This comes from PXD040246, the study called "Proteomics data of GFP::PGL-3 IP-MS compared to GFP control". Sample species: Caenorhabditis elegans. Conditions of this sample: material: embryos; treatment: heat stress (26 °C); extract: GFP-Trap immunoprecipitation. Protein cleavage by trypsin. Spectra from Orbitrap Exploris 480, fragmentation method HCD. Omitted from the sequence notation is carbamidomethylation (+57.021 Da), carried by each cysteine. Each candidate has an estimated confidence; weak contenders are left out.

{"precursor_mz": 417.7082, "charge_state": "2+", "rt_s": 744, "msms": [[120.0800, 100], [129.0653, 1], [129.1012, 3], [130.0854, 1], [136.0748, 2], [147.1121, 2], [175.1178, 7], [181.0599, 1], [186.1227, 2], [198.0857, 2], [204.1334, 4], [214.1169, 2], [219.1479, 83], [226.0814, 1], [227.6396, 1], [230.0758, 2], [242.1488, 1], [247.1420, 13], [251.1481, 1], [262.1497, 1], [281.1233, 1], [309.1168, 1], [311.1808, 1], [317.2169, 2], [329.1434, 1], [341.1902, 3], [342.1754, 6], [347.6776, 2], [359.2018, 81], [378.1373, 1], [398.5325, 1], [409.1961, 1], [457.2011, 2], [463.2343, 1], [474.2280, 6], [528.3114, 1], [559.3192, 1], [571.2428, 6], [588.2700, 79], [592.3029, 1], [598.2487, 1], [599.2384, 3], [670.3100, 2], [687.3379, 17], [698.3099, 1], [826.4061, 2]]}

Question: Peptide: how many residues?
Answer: It has 7 residues.

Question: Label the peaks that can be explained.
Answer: 175.1178 = y1, 262.1497 = y2, 359.2018 = y3, 474.2280 = y4, 588.2700 = y5, 687.3379 = y6, 247.1420 = b2, 341.1902 = y3-H2O, 342.1754 = y3-NH3, 457.2011 = y4-NH3, 571.2428 = y5-NH3, 670.3100 = y6-NH3, 219.1479 = a2, 409.1961 = parent-NH3++, 186.1227 = int. VN-CO, 214.1169 = int. VN, 230.0758 = int. ND, 329.1434 = int. VND, 120.0800 = immonium F

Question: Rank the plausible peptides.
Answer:
  FVNDPSR 99%

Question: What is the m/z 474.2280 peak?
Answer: The m/z 474.2280 peak is y4, meaning the last 4 residues (DPSR), charge 1+.

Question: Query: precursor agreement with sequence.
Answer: The calculated m/z equals 417.7089; accordingly, the error equals -1.6 ppm.

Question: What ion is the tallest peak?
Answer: Peak m/z 120.0800 -> immonium F: the immonium ion of phenylalanine.